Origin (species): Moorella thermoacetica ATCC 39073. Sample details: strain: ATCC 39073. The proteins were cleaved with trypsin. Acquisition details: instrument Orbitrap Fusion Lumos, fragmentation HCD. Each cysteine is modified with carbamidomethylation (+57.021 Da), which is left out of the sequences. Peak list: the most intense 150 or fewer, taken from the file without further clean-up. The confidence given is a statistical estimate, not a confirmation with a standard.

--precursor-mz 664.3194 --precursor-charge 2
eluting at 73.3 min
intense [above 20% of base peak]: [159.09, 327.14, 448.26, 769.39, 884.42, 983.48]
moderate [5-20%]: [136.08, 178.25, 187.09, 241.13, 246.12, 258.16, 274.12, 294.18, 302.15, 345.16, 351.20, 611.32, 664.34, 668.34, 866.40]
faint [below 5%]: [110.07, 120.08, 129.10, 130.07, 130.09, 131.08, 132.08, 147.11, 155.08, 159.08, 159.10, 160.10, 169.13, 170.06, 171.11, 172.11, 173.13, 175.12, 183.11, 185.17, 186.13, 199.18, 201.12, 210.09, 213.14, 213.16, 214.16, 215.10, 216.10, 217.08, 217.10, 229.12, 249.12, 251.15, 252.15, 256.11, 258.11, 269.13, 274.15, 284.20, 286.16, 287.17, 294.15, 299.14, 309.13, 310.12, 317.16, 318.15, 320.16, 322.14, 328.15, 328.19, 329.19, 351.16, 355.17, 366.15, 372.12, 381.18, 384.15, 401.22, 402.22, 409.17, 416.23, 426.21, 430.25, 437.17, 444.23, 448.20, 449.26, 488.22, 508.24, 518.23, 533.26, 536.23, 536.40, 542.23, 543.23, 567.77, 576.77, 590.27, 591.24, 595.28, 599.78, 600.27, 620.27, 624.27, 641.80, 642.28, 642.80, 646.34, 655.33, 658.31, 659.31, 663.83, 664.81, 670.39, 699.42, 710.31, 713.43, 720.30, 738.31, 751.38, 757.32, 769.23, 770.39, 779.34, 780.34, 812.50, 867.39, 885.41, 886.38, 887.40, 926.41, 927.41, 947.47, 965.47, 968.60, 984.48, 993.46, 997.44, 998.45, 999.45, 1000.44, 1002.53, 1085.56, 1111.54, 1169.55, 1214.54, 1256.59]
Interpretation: ASWVDTGYPGFK
Posterior probability: 0.99
Chemical formula: C63H86N14O18
Error: -0.2 ppm
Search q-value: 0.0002
From protein: Uncharacterized protein (Moth_0343, Q2RLL2)
Residues: 43-54
Measured neutral mass: 1326.624 Da
Fragment annotation:
448.26 → y4
159.09 → imm(W)
884.42 → y8
983.48 → y9
327.14 → b3-H2O
769.39 → y7
258.16 → internal WV-CO
668.34 → y6
274.12 → internal SW
345.16 → b3
866.40 → y8-H2O
302.15 → internal PGF
611.32 → y5
294.18 → y2
246.12 → internal SW-CO
136.08 → imm(Y)
351.20 → y3
885.41 → y8 13C
965.47 → y9-H2O
155.08 → internal PG
430.25 → y4-H2O
1169.55 → y10
159.08 → b2
286.16 → internal WV
147.11 → y1
120.08 → imm(F)
984.48 → y9 13C
129.10 → y1-H2O
449.26 → y4 13C
576.77 → y10-NH3²⁺
131.08 → a2
437.17 → internal DTGY
751.38 → y7-H2O
130.09 → y1-NH3
416.23 → a4
160.10 → imm(W) 13C
867.39 → y8-NH3
426.21 → b4-H2O
444.23 → b4
322.14 → internal TGY
770.39 → y7 13C
642.28 → b6-H2O
317.16 → a3
328.15 → b3-H2O 13C
488.22 → internal SWVD
1256.59 → y11
215.10 → internal VD
318.15 → internal GYP
217.08 → internal DT